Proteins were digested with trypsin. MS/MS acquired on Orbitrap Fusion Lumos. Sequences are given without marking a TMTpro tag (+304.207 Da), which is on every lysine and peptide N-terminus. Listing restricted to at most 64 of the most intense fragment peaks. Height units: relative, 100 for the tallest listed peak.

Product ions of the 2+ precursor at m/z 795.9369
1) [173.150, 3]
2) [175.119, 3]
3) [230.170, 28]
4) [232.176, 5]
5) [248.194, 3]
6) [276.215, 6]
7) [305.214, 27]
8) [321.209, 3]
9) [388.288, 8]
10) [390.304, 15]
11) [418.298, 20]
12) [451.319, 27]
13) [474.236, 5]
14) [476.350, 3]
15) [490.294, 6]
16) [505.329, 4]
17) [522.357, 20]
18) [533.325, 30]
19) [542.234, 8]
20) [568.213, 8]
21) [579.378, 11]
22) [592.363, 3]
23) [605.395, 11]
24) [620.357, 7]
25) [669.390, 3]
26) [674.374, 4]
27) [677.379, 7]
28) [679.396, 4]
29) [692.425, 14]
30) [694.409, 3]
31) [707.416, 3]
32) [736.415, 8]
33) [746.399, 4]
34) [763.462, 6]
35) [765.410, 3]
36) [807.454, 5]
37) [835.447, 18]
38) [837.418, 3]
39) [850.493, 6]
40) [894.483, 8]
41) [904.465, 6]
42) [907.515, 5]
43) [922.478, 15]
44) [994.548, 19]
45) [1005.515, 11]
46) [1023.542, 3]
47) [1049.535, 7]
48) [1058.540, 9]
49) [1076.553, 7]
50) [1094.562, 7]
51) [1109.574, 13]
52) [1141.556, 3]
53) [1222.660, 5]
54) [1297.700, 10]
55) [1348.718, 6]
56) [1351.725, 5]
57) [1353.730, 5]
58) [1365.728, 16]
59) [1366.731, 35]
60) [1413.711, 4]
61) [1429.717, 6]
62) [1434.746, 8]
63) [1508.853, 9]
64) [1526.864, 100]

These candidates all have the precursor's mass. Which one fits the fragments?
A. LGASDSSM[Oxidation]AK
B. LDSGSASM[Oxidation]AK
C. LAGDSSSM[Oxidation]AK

Answer: B
Matching b and y ions: 6 for A, 10 for B and 6 for C.

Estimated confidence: almost certain
Identified fragments: 533.33 b2 | 305.21 whole tag | 451.32 y1 | 418.30 b1 | 522.36 y2 | 994.55 y8-64 | 835.45 b6 | 922.48 b7 | 390.30 a1 | 692.43 y4-64 | 1109.57 y9-64 | 605.40 y3-64 | 1005.52 b8-64 | 1058.54 y8 | 894.48 a7 | 1076.55 b9-64 | 677.38 b4 | 620.36 b3 | 904.47 b7-18 | 763.46 y5-64 | 850.49 y6-64 | 907.52 y7-64 | 807.45 a6 | 746.40 b5-18 | 505.33 a2 | 592.36 a3 | 669.39 y3